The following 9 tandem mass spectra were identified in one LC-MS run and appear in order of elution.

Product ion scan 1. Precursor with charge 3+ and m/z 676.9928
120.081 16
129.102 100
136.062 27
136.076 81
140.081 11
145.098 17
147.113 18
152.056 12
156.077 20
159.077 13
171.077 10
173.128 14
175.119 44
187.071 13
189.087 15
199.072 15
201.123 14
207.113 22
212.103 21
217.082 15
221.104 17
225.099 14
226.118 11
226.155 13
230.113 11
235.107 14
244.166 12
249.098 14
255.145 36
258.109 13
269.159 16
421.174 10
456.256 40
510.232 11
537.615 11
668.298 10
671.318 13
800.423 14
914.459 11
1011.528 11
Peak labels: 175.119 (y_1); 456.256 (y_4); 255.145 (y_2-NH3); 217.082 (b_2); 189.087 (a_2); 199.072 (b_2-H2O); 800.423 (y_8); 671.318 (p-NH3+++); 914.459 (y_9); 1011.528 (y_10)
Top candidate: ESSDRSAREPNGSSLPSPR (confidence 0.90)
Monoisotopic mass: 2027.9621 Da
Matched intensity: 27%
Observed mass: 2027.957 Da

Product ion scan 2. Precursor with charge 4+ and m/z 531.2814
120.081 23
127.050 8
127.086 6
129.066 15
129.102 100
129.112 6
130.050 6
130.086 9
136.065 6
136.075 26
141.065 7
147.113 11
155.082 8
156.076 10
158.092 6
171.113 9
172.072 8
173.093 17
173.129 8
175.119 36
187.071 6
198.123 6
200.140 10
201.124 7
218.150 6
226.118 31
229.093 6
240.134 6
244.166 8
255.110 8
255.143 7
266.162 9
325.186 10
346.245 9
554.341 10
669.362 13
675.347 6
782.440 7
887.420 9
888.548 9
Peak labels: 129.102 (y_1-H2O); 129.066 (b_2); 669.362 (y_6); 147.113 (y_1); 200.140 (y_2-H2O); 554.341 (y_5); 130.086 (y_1-NH3); 346.245 (y_3); 201.124 (y_2-NH3); 158.092 (a_3); 218.150 (y_2)
Top candidate: AGGNPQVAKKEMEIDAHKAK (confidence 0.90)
Monoisotopic mass: 2121.1001 Da
Matched intensity: 39%
Observed mass: 2121.096 Da

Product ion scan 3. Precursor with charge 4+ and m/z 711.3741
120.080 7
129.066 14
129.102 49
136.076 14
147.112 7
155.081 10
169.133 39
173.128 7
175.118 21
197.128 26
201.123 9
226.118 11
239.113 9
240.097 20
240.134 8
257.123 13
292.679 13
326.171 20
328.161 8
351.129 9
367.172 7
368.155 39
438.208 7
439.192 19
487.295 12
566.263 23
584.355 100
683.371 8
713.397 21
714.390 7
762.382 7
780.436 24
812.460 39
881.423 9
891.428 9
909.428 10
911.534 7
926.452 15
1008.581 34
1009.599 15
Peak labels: 584.355 (y_5); 812.460 (y_7); 169.133 (int(PV-CO)); 368.155 (b_3-NH3); 1008.581 (y_9); 197.128 (int(PV)); 566.263 (b_5-H2O); 175.118 (y_1); 713.397 (y_6); 326.171 (int(PVE)); 240.097 (b_2-NH3); 439.192 (b_4-NH3); 292.679 (y_5++); 257.123 (b_2); 487.295 (y_4); 226.118 (int(QP)); 909.428 (b_8); 891.428 (b_8-H2O); 239.113 (b_2-H2O); 201.123 (int(TV)); 683.371 (int(PEKTVQ)); 328.161 (int(QQA)); 762.382 (b_7-H2O); 173.128 (int(TV-CO)); 911.534 (y_8); 367.172 (b_3-H2O); 438.208 (b_4-H2O)
Top candidate: QQQAQPVEPEKTVQNEPVVEPPSKR (confidence 0.90)
Monoisotopic mass: 2841.4621 Da
Matched intensity: 74%
Observed mass: 2841.467 Da

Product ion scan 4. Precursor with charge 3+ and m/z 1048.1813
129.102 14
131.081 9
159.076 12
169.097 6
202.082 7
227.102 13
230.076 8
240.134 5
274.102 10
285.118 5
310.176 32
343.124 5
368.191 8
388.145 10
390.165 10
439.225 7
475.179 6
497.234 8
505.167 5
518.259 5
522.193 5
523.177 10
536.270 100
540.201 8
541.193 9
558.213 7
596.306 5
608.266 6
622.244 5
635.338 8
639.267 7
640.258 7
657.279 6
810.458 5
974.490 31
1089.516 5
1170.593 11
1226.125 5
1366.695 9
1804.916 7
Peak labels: 536.270 (y_4); 310.176 (y_2); 974.490 (y_9); 129.102 (y_1-H2O); 227.102 (int(PE)); 159.076 (b_2); 1170.593 (y_22++); 388.145 (b_4); 390.165 (int(PEY)); 274.102 (b_3); 131.081 (a_2); 497.234 (int(PAAQE)); 368.191 (int(QPAA)); 230.076 (int(DN)); 635.338 (y_5); 202.082 (int(NS)); 558.213 (b_6-H2O); 475.179 (b_5); 657.279 (b_7-H2O); 169.097 (int(PA)); 596.306 (int(PAAQEV)); 1089.516 (y_10); 518.259 (y_4-H2O); 240.134 (int(PAA))
Top candidate: SADNSTVQPAAQEVNGEVKKDPNGAVPEYK (confidence 0.90)
Monoisotopic mass: 3141.5214 Da
Matched intensity: 76%
Observed mass: 3141.522 Da

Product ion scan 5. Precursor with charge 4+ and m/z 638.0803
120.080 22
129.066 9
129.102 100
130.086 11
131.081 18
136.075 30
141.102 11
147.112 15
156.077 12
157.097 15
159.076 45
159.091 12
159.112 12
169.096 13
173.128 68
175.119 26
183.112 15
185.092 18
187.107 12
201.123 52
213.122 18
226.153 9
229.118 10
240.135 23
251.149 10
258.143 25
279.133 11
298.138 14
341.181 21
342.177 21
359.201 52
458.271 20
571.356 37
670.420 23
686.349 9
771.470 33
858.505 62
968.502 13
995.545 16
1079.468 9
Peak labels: 129.102 (int(GV-CO)); 173.128 (int(VT-CO)); 858.505 (y_8); 201.123 (int(VT)); 359.201 (y_3); 159.076 (b_2); 571.356 (y_5); 771.470 (y_7); 175.119 (y_1); 258.143 (b_3); 240.135 (b_3-H2O); 670.420 (y_6); 342.177 (y_3-NH3); 341.181 (b_4-H2O); 458.271 (y_4); 131.081 (a_2); 185.092 (int(SP)); 995.545 (y_9); 157.097 (int(GV)); 183.112 (int(VT-H2O)); 298.138 (int(PAE)); 169.096 (int(PA)); 187.107 (int(VS)); 159.112 (int(VS-CO)); 141.102 (int(PA-CO))
Top candidate: TGVTVSPAEHTQTSSAHSTVLVPSR (confidence 0.90)
Monoisotopic mass: 2548.2881 Da
Matched intensity: 79%
Observed mass: 2548.292 Da

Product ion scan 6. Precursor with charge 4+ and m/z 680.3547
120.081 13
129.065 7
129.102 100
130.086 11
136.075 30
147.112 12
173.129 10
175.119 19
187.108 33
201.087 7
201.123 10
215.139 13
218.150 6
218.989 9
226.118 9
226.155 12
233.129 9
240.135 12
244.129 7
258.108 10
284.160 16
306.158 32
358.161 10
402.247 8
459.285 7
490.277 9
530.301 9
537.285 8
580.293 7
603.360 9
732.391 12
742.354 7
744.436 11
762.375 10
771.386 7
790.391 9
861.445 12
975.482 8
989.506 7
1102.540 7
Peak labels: 129.102 (y_1-H2O); 136.075 (immonium Y); 120.081 (b_2-NH3++); 147.112 (y_1); 732.391 (b_6); 861.445 (b_7); 130.086 (y_1-NH3); 201.123 (y_2-NH3); 358.161 (int(DEI)); 603.360 (b_5); 490.277 (b_4); 790.391 (y_7); 459.285 (y_4); 989.506 (b_8); 218.150 (y_2)
Top candidate: VRAYIEEQEKQELPKSSDEIQAK (confidence 0.90)
Monoisotopic mass: 2717.3872 Da
Matched intensity: 47%
Observed mass: 2717.390 Da

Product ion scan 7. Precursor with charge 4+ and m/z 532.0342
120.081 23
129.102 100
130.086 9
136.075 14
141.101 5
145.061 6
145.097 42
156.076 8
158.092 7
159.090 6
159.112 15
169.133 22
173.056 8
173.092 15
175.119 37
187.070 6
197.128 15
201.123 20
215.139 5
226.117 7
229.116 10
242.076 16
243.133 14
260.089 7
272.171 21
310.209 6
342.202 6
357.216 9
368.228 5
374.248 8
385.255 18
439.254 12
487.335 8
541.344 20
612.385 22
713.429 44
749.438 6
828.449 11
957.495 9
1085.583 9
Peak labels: 713.429 (y_6); 145.097 (a_2); 175.119 (y_1); 242.076 (int(DGS-H2O)); 173.092 (b_2); 439.254 (int(PVIE)); 828.449 (y_7); 1085.583 (y_9); 957.495 (y_8); 357.216 (y_6++); 374.248 (y_3); 487.335 (y_4); 158.092 (y_1-NH3); 260.089 (int(DGS)); 310.209 (int(PVI)); 342.202 (int(VIE))
Top candidate: TADGSAPVIEVKEDPELAKR (confidence 0.90)
Monoisotopic mass: 2124.1063 Da
Matched intensity: 39%
Observed mass: 2124.108 Da

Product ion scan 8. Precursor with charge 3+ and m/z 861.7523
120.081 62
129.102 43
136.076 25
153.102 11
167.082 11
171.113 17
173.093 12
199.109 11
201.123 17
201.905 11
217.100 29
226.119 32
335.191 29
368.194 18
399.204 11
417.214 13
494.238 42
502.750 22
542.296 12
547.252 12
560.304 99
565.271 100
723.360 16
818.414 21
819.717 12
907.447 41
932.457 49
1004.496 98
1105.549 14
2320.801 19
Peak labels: 565.271 (b_5); 560.304 (y_5); 1004.496 (y_9); 120.081 (immonium F); 932.457 (b_9); 129.102 (y_1-H2O); 494.238 (b_4); 907.447 (y_8); 226.119 (int(PQ)); 335.191 (y_3); 136.076 (immonium Y); 502.750 (y_9++); 818.414 (b_8); 368.194 (int(PGVN)); 171.113 (int(TP-CO)); 201.123 (a_2); 723.360 (y_6); 1105.549 (y_10); 417.214 (int(FATP)); 542.296 (y_5-H2O); 547.252 (int(PSSGFA)); 173.093 (int(AT)); 199.109 (int(TP))
Top candidate: DIQHAPGVNPSSGFATPPSYPQTSK (confidence 0.90)
Monoisotopic mass: 2582.2401 Da
Matched intensity: 89%
Observed mass: 2582.235 Da

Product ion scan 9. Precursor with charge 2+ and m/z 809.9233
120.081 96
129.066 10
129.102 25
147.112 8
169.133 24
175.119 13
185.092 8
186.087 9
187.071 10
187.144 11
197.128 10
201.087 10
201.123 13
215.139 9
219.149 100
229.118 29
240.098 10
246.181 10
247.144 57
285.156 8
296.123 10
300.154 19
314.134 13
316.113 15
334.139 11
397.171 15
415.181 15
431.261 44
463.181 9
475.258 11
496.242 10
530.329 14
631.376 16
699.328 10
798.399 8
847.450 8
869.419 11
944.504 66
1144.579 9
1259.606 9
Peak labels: 219.149 (a_2); 120.081 (immonium F); 944.504 (y_9); 247.144 (b_2); 431.261 (y_4); 229.118 (int(ID)); 129.102 (y_1-H2O); 300.154 (int(IDA)); 631.376 (y_6); 415.181 (int(PSET)); 316.113 (int(DAE)); 530.329 (y_5); 314.134 (int(EPS)); 201.123 (int(TV)); 475.258 (b_4); 246.181 (y_2); 296.123 (int(EPS-H2O)); 201.087 (int(AE)); 187.071 (int(DA)); 186.087 (int(GQ)); 1259.606 (y_12); 1144.579 (y_11); 847.450 (y_8); 185.092 (int(PS)); 285.156 (int(VGQ)); 147.112 (y_1)
Top candidate: FVIDAEPSETVGQVK (confidence 0.99)
Monoisotopic mass: 1617.8250 Da
Matched intensity: 79%
Observed mass: 1617.832 Da

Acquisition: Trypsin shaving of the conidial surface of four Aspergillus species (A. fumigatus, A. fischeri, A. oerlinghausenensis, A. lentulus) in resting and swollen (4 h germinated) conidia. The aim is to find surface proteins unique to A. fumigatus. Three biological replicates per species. Proteolytic enzyme: trypsin. Mass spectrometer: Q Exactive HF.